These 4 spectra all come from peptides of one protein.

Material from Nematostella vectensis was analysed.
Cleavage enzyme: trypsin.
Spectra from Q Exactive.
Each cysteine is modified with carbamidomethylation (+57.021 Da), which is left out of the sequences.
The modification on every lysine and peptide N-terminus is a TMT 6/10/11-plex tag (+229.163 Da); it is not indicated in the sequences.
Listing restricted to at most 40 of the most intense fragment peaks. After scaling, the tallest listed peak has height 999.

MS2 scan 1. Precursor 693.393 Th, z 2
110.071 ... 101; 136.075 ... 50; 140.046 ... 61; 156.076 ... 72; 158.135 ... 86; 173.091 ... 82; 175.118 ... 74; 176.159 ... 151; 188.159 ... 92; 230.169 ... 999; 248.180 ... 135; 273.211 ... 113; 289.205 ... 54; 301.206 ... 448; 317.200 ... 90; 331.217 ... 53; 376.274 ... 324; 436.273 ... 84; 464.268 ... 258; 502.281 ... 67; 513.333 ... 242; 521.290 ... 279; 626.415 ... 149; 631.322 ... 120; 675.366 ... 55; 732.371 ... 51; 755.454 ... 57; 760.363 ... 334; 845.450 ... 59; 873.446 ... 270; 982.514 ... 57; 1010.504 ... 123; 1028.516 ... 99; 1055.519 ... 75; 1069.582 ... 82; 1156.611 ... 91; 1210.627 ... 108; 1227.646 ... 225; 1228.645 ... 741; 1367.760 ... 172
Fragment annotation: 376.274 (y1 +K) | 513.333 (y2 +H) | 626.415 (y3 +L) | 755.454 (y4 +E) | 1069.582 (y7 +GQE) | 317.200 (b1 +S) | 502.281 (b3 +GQ) | 631.322 (b4 +E) | 760.363 (b5 +E) | 873.446 (b6 +L) | 1010.504 (b7 +H) | 289.205 (a1) | 732.371 (a5) | 845.450 (a6) | 982.514 (a7) | 110.071 (imm. H) | 230.169 (tag ion)
Peptide candidates:
* SGQEELHK (99%)

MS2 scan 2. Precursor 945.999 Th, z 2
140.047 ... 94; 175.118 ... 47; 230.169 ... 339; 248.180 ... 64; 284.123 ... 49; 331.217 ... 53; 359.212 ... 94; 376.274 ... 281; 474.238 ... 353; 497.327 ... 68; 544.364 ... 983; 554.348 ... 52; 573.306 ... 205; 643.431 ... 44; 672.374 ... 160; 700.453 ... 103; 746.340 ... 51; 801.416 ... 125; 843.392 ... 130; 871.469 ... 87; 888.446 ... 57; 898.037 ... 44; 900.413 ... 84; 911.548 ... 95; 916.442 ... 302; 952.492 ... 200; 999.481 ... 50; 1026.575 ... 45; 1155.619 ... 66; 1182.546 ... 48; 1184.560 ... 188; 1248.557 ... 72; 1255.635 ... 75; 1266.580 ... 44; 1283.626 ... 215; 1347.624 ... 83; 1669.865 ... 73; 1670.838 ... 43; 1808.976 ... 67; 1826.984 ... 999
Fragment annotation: 376.274 (y1 +K) | 544.364 (y3 +PA) | 643.431 (y4 +V) | 700.453 (y5 +G) | 359.212 (b1 +E) | 474.238 (b2 +D) | 573.306 (b3 +V) | 672.374 (b4 +V) | 801.416 (b5 +E) | 916.442 (b6 +D) | 1248.557 (b9 +M(+15.99)QG) | 1347.624 (b10 +V) | 911.548 (y7-CH4SO) | 1026.575 (y8-CH4SO) | 1155.619 (y9-CH4SO) | 999.481 (b7-CH4SO) | 1184.560 (b9-CH4SO) | 1283.626 (b10-CH4SO) | 331.217 (a1) | 888.446 (a6) | 230.169 (tag ion)
Peptide candidates:
* EDVVEDM(+15.99)QGVPAK (99%)

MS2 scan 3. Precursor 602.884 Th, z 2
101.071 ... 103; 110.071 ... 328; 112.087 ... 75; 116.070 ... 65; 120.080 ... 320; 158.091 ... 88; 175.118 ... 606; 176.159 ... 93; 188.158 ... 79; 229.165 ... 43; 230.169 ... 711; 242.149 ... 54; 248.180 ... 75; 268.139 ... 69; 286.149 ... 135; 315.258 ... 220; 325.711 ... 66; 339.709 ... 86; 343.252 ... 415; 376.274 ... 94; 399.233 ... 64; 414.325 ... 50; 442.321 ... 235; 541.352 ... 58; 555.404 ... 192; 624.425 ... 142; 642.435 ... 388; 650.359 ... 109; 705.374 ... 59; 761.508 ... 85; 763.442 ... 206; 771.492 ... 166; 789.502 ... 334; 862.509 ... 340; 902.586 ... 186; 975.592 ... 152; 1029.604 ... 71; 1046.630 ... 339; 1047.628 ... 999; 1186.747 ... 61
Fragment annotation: 175.118 (y1 +R) | 650.359 (y5) | 763.442 (y6 +L) | 862.509 (y7 +V) | 343.252 (b1 +L) | 442.321 (b2 +V) | 555.404 (b3 +L) | 642.435 (b4 +S) | 789.502 (b5 +F) | 902.586 (b6 +L) | 158.091 (y1-NH3) | 286.149 (y2-NH3) | 399.233 (y3-NH3) | 624.425 (b4-H2O) | 771.492 (b5-H2O) | 315.258 (a1) | 414.325 (a2) | 761.508 (a5) | 242.149 (internal LQ) | 101.071 (imm. Q) | 112.087 (imm. R-NH3) | 120.080 (imm. F) | 230.169 (tag ion)
Peptide candidates:
* LVLSFLQR (99%)

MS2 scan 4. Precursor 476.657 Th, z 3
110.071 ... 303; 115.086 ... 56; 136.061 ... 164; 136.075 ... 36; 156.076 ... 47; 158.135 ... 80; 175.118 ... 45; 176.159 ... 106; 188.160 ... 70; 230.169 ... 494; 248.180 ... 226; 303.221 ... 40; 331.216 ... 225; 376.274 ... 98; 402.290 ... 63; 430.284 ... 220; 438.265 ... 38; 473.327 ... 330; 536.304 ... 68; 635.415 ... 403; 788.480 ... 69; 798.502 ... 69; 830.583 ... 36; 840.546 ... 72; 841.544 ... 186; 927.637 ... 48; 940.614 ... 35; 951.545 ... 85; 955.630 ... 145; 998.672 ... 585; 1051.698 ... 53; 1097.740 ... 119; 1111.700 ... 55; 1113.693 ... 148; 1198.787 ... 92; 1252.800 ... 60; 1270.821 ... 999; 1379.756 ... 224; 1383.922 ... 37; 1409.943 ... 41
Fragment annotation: 376.274 (y1 +K) | 473.327 (y2 +P) | 830.583 (y3 +K) | 998.672 (y5 +PA) | 1097.740 (y6 +V) | 331.216 (b1 +T) | 430.284 (b2 +V) | 955.630 (b5 +PAK) | 303.221 (a1) | 402.290 (a2) | 927.637 (a5) | 230.169 (tag ion)
Peptide candidates:
* TVPAKPK (98%)

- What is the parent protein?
  Death domain-containing protein (NEMVEDRAFT_v1g237924, A7RFT1).

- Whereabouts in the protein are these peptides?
  LVLSFLQR (213-220), TVPAKPK (263-269), SGQEELHK (383-390), EDVVEDMQGVPAK (486-498).

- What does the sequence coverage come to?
  Coverage by residue: 36 of 634 (6%).